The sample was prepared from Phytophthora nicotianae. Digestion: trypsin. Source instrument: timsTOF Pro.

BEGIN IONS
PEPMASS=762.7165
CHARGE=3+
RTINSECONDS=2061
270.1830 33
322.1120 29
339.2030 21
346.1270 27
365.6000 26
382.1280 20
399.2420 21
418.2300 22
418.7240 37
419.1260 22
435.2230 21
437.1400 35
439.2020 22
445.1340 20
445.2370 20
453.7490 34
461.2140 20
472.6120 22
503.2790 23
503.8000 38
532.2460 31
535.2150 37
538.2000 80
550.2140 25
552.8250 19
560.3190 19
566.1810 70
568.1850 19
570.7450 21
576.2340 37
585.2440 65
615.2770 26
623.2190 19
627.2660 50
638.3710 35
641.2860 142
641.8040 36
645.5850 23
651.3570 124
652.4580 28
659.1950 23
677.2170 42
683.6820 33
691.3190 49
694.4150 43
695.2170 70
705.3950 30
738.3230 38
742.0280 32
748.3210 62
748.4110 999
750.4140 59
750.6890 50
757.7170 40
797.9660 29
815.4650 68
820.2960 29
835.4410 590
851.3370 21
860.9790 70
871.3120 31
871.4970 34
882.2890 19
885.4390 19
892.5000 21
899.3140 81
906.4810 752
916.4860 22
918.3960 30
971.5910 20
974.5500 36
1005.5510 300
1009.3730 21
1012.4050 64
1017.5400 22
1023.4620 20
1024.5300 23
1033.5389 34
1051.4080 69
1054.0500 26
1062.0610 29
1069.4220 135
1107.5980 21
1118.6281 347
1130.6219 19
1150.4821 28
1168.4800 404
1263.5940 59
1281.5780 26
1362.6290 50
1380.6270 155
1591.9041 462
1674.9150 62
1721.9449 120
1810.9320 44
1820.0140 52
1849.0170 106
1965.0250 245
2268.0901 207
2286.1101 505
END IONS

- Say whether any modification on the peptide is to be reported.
  Yes, as follows: dioxidation on M1.

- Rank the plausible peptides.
  1) M[+31.9898]GTDEEGFIGVLVASPPEHLR - 90%

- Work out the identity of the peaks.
  651.3570 (y5+), 748.4110 (y6+), 835.4410 (y7+), 418.2300 (y7++), 906.4810 (y8+), 453.7490 (y8++), 1005.5510 (y9+), 503.2790 (y9++), 1118.6281 (y10+), 694.4150 (y13++), 1591.9041 (y15+), 860.9790 (y16++), 1965.0250 (y18+), 1033.5389 (y19++), 1062.0610 (y20++), 322.1120 (b3+), 437.1400 (b4+), 566.1810 (b5+), 695.2170 (b6+), 899.3140 (b8+), 1012.4050 (b9+), 1069.4220 (b10+), 1168.4800 (b11+), 1281.5780 (b12+), 1380.6270 (b13+), 445.2370 (y8-NH3++), 916.4860 (y17-H2O++), 1024.5300 (y19-H2O++), 419.1260 (b4-H2O+), 677.2170 (b6-H2O+), 1051.4080 (b10-H2O+), 1150.4821 (b11-H2O+), 1362.6290 (b13-H2O+), 2286.1101 (p+), 270.1830 (int IGV), 346.1270 (int TDE), 461.2140 (int PPEH)

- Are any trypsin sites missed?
  Count: 0.

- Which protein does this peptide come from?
  Annexin (Annexin) Family (AM587_10006581, A0A0W8DM90), residues 196 to 216; number of other genes with the same peptide: 3.

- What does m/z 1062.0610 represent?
  The signal at m/z 1062.0610 corresponds to y20++, namely the last 20 residues (GTDEEGFIGVLVASPPEHLR), charge 2+.

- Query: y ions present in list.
  y5, y6, y7, y8, y9, y10, y13, y15, y16, y18, y19 and y20.